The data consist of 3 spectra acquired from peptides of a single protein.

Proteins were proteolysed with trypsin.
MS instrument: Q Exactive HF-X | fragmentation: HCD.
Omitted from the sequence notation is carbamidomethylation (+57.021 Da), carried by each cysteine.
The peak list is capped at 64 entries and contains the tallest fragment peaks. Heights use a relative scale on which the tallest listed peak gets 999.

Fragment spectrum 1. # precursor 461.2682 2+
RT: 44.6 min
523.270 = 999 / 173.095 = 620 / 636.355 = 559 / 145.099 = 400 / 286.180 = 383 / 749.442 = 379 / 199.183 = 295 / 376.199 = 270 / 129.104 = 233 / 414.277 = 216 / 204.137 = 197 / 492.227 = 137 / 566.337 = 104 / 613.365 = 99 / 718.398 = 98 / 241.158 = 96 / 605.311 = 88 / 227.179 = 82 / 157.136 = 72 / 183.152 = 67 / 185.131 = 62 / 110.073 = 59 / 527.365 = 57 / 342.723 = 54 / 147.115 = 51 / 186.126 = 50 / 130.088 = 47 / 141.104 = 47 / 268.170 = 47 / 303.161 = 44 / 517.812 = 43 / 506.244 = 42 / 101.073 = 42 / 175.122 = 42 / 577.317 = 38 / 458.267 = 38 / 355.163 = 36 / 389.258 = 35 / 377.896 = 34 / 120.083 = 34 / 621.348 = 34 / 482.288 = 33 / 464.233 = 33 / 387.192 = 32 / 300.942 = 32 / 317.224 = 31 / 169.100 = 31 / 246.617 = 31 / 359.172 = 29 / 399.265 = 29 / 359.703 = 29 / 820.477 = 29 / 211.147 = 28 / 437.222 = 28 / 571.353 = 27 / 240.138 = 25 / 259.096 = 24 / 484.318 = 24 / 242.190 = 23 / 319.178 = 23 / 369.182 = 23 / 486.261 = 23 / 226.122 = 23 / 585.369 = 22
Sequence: TALIFGGSR
Assignment confidence: secure
Assignments:
523.270 = 999 = y5 / 173.095 = 620 = b2 / 636.355 = 559 = y6 / 145.099 = 400 = a2 / 286.180 = 383 = b3 / 749.442 = 379 = y7 / 199.183 = 295 = internal LI-CO / 376.199 = 270 = y4 / 129.104 = 233 = ? / 414.277 = 216 = ? / 204.137 = 197 = ? / 492.227 = 137 = ? / 566.337 = 104 = ? / 613.365 = 99 = ? / 718.398 = 98 = ? / 241.158 = 96 = ? / 605.311 = 88 = ? / 227.179 = 82 = internal LI / 157.136 = 72 = internal AL-CO / 183.152 = 67 = ? / 185.131 = 62 = internal AL / 110.073 = 59 = ? / 527.365 = 57 = ? / 342.723 = 54 = ? / 147.115 = 51 = ? / 186.126 = 50 = ? / 130.088 = 47 = ? / 141.104 = 47 = ? / 268.170 = 47 = b3-H2O / 303.161 = 44 = ? / 517.812 = 43 = ? / 506.244 = 42 = y5-NH3 / 101.073 = 42 = ? / 175.122 = 42 = y1 / 577.317 = 38 = ? / 458.267 = 38 = ? / 355.163 = 36 = ? / 389.258 = 35 = ? / 377.896 = 34 = ? / 120.083 = 34 = F immonium / 621.348 = 34 = ? / 482.288 = 33 = ? / 464.233 = 33 = ? / 387.192 = 32 = ? / 300.942 = 32 = ? / 317.224 = 31 = ? / 169.100 = 31 = ? / 246.617 = 31 = ? / 359.172 = 29 = y4-NH3 / 399.265 = 29 = b4 / 359.703 = 29 = ? / 820.477 = 29 = y8 / 211.147 = 28 = ? / 437.222 = 28 = ? / 571.353 = 27 = ? / 240.138 = 25 = ? / 259.096 = 24 = ? / 484.318 = 24 = ? / 242.190 = 23 = ? / 319.178 = 23 = y3 / 369.182 = 23 = ? / 486.261 = 23 = ? / 226.122 = 23 = ? / 585.369 = 22 = ?

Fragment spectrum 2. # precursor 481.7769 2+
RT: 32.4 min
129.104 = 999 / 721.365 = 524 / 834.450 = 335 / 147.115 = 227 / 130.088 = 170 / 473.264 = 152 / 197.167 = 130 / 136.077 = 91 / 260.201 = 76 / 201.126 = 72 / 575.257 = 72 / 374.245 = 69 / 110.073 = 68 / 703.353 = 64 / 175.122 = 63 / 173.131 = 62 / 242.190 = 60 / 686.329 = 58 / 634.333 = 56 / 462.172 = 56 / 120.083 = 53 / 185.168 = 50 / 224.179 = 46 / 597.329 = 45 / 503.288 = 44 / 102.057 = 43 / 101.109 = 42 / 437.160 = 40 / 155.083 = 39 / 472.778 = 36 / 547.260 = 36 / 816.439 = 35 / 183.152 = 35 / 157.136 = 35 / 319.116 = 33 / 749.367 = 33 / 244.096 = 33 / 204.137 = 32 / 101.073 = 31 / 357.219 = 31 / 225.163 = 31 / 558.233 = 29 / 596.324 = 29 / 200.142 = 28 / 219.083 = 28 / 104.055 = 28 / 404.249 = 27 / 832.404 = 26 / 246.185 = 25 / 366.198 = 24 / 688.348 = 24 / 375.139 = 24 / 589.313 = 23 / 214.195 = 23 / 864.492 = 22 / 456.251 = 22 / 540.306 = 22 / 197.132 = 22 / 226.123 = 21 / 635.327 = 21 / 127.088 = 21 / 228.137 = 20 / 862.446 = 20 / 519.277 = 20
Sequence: KLSMENIK
Assignment confidence: secure
Assignments:
129.104 = 999 = y1-H2O / 721.365 = 524 = y6 / 834.450 = 335 = y7 / 147.115 = 227 = y1 / 130.088 = 170 = y1-NH3 / 473.264 = 152 = precursor-NH3++ / 197.167 = 130 = ? / 136.077 = 91 = ? / 260.201 = 76 = y2 / 201.126 = 72 = internal LS / 575.257 = 72 = ? / 374.245 = 69 = y3 / 110.073 = 68 = ? / 703.353 = 64 = b6 / 175.122 = 63 = ? / 173.131 = 62 = internal LS-CO / 242.190 = 60 = b2 / 686.329 = 58 = b6-NH3 / 634.333 = 56 = y5 / 462.172 = 56 = internal SMEN / 120.083 = 53 = ? / 185.168 = 50 = ? / 224.179 = 46 = b2-H2O / 597.329 = 45 = ? / 503.288 = 44 = y4 / 102.057 = 43 = E immonium / 101.109 = 42 = a1 / 437.160 = 40 = ? / 155.083 = 39 = ? / 472.778 = 36 = ? / 547.260 = 36 = ? / 816.439 = 35 = b7 / 183.152 = 35 = ? / 157.136 = 35 = ? / 319.116 = 33 = ? / 749.367 = 33 = ? / 244.096 = 33 = internal EN / 204.137 = 32 = ? / 101.073 = 31 = ? / 357.219 = 31 = y3-NH3 / 225.163 = 31 = b2-NH3 / 558.233 = 29 = ? / 596.324 = 29 = ? / 200.142 = 28 = internal NI-CO / 219.083 = 28 = internal SM / 104.055 = 28 = M immonium / 404.249 = 27 = ? / 832.404 = 26 = ? / 246.185 = 25 = ? / 366.198 = 24 = ? / 688.348 = 24 = ? / 375.139 = 24 = internal MEN / 589.313 = 23 = b5 / 214.195 = 23 = a2 / 864.492 = 22 = ? / 456.251 = 22 = ? / 540.306 = 22 = ? / 197.132 = 22 = ? / 226.123 = 21 = ? / 635.327 = 21 = ? / 127.088 = 21 = ? / 228.137 = 20 = internal NI / 862.446 = 20 = ? / 519.277 = 20 = ?

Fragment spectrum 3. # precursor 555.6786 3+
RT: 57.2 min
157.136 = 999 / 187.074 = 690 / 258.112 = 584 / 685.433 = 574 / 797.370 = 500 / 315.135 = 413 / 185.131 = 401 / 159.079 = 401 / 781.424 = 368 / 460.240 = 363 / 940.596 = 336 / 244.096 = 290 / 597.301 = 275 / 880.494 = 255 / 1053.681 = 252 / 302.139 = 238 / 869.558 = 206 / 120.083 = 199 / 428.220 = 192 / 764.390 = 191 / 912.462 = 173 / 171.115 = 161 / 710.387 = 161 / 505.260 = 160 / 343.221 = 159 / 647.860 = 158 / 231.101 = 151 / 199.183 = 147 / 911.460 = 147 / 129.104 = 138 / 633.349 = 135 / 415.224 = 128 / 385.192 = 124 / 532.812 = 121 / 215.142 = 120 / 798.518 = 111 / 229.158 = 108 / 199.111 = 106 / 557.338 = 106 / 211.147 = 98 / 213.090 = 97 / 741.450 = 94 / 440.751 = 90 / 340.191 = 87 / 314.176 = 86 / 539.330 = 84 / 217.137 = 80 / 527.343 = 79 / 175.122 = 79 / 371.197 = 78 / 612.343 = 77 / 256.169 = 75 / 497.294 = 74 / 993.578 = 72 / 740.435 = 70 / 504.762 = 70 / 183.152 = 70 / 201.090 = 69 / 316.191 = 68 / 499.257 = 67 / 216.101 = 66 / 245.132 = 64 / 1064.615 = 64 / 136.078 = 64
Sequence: ALNEAIIAALPELAKK
Assignment confidence: secure
Assignments:
157.136 = 999 = a2 / 187.074 = 690 = ? / 258.112 = 584 = ? / 685.433 = 574 = y6 / 797.370 = 500 = ? / 315.135 = 413 = internal NEA / 185.131 = 401 = b2 / 159.079 = 401 = ? / 781.424 = 368 = ? / 460.240 = 363 = ? / 940.596 = 336 = y9 / 244.096 = 290 = ? / 597.301 = 275 = ? / 880.494 = 255 = ? / 1053.681 = 252 = y10 / 302.139 = 238 = ? / 869.558 = 206 = y8 / 120.083 = 199 = ? / 428.220 = 192 = b4 / 764.390 = 191 = ? / 912.462 = 173 = ? / 171.115 = 161 = ? / 710.387 = 161 = ? / 505.260 = 160 = ? / 343.221 = 159 = y6++ / 647.860 = 158 = ? / 231.101 = 151 = ? / 199.183 = 147 = ? / 911.460 = 147 = ? / 129.104 = 138 = y1-H2O / 633.349 = 135 = ? / 415.224 = 128 = ? / 385.192 = 124 = ? / 532.812 = 121 = ? / 215.142 = 120 = ? / 798.518 = 111 = y7 / 229.158 = 108 = ? / 199.111 = 106 = ? / 557.338 = 106 = ? / 211.147 = 98 = ? / 213.090 = 97 = ? / 741.450 = 94 = ? / 440.751 = 90 = ? / 340.191 = 87 = internal LPE / 314.176 = 86 = internal EAI / 539.330 = 84 = internal PELAK / 217.137 = 80 = ? / 527.343 = 79 = y10++ / 175.122 = 79 = ? / 371.197 = 78 = ? / 612.343 = 77 = b6 / 256.169 = 75 = internal IAA / 497.294 = 74 = ? / 993.578 = 72 = ? / 740.435 = 70 = ? / 504.762 = 70 = ? / 183.152 = 70 = ? / 201.090 = 69 = ? / 316.191 = 68 = ? / 499.257 = 67 = b5 / 216.101 = 66 = ? / 245.132 = 64 = ? / 1064.615 = 64 = ? / 136.078 = 64 = ?
Another precursor seems to contribute: DAAITEALVALHPMGR (3+, m/z 555.64): y1 (175.122), b2 (187.074), b3 (258.112), b4 (371.197), y4 (460.240), y5 (597.301), y6 (710.387), y7 (781.424), y8 (880.494), y9 (993.578), y10 (1064.615)

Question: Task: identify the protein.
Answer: UDP-N-acetylglucosamine--N-acetylmuramyl-(pentapeptide) pyrophosphoryl-undecaprenol N-acetylglucosamine transferase (murG, A0A1D2JR26, Brochothrix thermosphacta).

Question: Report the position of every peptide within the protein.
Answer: KLSMENIK (65-72), TALIFGGSR (189-197), ALNEAIIAALPELAKK (201-216).

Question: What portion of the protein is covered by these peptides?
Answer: Coverage by residue: 33 of 363 (9%).